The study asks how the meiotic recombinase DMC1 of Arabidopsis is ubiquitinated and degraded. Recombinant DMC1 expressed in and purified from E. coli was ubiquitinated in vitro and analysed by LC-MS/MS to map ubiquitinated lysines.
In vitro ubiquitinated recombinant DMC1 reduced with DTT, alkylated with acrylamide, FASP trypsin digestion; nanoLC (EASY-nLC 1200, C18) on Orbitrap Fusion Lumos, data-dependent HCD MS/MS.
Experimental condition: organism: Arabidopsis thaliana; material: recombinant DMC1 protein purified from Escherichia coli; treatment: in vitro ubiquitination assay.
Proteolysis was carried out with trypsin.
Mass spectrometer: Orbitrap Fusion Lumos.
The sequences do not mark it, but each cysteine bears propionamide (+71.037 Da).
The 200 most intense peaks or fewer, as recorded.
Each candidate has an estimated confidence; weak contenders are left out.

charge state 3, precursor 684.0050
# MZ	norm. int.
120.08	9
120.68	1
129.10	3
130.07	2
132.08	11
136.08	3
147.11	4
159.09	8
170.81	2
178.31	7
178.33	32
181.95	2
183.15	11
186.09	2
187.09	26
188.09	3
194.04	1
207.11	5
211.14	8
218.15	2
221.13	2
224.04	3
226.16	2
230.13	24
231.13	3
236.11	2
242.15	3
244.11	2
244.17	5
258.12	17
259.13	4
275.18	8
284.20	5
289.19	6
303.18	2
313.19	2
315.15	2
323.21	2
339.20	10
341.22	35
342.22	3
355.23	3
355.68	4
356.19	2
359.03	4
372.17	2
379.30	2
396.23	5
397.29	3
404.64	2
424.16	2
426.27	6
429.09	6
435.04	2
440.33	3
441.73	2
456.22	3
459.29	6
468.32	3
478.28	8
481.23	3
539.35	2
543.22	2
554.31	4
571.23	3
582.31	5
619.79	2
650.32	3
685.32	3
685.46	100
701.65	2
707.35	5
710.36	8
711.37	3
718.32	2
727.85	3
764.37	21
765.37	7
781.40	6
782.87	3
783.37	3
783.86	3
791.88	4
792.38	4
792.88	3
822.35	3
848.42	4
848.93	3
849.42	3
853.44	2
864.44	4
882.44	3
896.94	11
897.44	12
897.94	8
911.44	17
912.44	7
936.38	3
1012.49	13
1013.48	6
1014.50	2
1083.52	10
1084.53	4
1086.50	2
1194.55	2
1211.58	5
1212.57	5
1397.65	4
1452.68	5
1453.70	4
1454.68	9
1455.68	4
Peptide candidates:
* AWPLQGWQATFGGGDHPPK | 99%
Calculated mass: 2048.9857 Da | Mass error: +3.6 ppm | Intensity explained: 50% | Backbone bonds with an ion: 16 of 18 | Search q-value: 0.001 | Specificity: one end was not made by the enzyme | Residues whose order the peaks leave open: A1-W2, G14-D15
Assignments: y3 341.22; a2 230.13; y8 764.37; b2 258.12; y9 911.44; y10 1012.49; y17++ isotope 897.44; internal-PL-CO 183.15; y17++ 896.94; internal-PLQ 339.20; y11 1083.52; imm. F 120.08; y14 1454.68; internal-PL 211.14; y17++ 2nd isotope 897.94; internal-PLQGWQ 710.36; imm. W 159.09; y4 478.28; y9 isotope 912.44; y8 isotope 765.37; y2 244.17; internal-PLQGW 582.31; y12 1211.58; y7 707.35; internal-PLQG 396.23; y11 isotope 1084.53; y15++ 791.88; y16++ 848.42; y13 1397.65; b2 isotope 259.13; y14 isotope 1455.68; y1 147.11; y15++ isotope 792.38; internal-PLQGWQ isotope 711.37; y1-H2O 129.10; y6 650.32; a2 isotope 231.13; y14++ 727.85; y9++ 456.22; y3 isotope 342.22; y15-H2O++ 782.87; y15-H2O++ isotope 783.37; internal-LQ 242.15; y15++ 2nd isotope 792.88; y12-NH3 1194.55; internal-GW 244.11; y2-H2O 226.16; internal-QG 186.09; internal-QGW 372.17; internal-WQ 315.15; y3-H2O 323.21